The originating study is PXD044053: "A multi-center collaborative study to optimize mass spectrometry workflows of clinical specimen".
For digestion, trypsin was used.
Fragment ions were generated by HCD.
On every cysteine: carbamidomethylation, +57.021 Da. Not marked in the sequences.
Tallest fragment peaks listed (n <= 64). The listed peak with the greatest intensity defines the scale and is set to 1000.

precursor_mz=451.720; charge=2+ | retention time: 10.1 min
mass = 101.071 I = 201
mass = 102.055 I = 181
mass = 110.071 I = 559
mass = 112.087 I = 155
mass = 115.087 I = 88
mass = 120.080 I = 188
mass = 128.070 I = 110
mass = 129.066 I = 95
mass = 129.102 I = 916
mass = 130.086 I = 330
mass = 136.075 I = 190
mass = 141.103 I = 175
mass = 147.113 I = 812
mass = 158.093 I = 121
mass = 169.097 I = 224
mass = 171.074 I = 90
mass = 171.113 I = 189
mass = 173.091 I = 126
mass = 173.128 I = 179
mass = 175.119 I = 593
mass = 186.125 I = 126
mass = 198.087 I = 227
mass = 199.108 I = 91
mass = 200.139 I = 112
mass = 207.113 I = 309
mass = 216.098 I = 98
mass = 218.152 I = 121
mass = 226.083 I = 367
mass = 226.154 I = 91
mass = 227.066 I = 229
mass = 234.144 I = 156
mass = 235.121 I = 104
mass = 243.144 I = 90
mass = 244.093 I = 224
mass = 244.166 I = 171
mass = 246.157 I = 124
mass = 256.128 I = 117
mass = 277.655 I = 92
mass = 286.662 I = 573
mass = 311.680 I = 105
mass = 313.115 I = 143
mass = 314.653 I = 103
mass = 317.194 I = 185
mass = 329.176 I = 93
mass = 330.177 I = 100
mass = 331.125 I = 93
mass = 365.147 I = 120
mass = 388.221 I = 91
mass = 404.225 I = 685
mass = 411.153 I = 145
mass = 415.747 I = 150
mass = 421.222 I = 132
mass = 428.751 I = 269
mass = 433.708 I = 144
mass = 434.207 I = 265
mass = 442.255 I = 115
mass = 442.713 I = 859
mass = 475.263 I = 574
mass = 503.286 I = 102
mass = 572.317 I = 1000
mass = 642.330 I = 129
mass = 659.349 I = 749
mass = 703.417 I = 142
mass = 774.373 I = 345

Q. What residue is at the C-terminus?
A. Arginine, symbol R.

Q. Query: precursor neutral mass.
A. 901.425 Da, where the mass equals 2 times (m/z − 1.00728).

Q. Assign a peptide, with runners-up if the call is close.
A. QDSPASAAR, near certain

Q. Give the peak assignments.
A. 101.07 a1; 112.09 imm. R-NH3; 141.10 int PA-CO; 158.09 y1-NH3; 169.10 int PA; 175.12 y1; 216.10 a2; 226.08 b2-H2O; 227.07 b2-NH3; 244.09 b2; 246.16 y2; 256.13 int SPA; 277.66 y6-H2O 2+; 286.66 y6 2+; 313.12 b3-H2O; 317.19 y3; 330.18 y7 2+; 331.13 b3; 404.23 y4; 411.15 b4-NH3; 442.71 p-H2O 2+; 475.26 y5; 572.32 y6; 659.35 y7; 774.37 y8

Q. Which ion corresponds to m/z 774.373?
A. m/z 774.373 is due to y8, that is, the last 8 residues (DSPASAAR), charge 1+.

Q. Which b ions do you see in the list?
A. b2 and b3.

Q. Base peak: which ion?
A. m/z 572.317 is y6: the last 6 residues (PASAAR), charge 1+.

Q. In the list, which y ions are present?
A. y1, y2, y3, y4, y5, y6, y7 and y8.